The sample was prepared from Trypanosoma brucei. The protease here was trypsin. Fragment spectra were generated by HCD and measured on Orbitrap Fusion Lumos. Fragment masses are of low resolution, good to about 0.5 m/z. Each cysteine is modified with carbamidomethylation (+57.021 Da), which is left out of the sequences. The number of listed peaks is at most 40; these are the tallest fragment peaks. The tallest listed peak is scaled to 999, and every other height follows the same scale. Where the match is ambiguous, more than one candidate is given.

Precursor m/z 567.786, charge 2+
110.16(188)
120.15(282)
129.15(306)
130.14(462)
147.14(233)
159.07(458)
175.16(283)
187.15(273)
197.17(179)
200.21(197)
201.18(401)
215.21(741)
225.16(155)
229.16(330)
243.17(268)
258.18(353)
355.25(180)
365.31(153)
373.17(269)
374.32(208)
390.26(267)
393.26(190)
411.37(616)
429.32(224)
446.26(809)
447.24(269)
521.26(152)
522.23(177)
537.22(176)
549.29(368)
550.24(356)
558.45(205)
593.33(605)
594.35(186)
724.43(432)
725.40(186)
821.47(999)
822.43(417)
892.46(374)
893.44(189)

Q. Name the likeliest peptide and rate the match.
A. {"EIAPMFPSSR": "99%"}

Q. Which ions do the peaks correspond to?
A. {"175.16": "y1", "446.26": "y4", "593.33": "y5", "724.43": "y6", "821.47": "y7", "892.46": "y8", "243.17": "b2", "429.32": "y4-17", "225.16": "b2-18", "393.26": "b4-18", "215.21": "a2", "411.37": "y7^2 or b4", "120.15": "Imm-F", "447.24": "y4 M+1", "594.35": "y5 M+1", "725.40": "y6 M+1", "822.43": "y7 M+1", "893.44": "y8 M+1"}

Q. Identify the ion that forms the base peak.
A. m/z 821.47 represents y7, namely the last 7 residues (PMFPSSR), charge 1+.

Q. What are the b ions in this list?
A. b2.

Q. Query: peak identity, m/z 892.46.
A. It is y8 at m/z 892.46: the last 8 residues (APMFPSSR), charge 1+.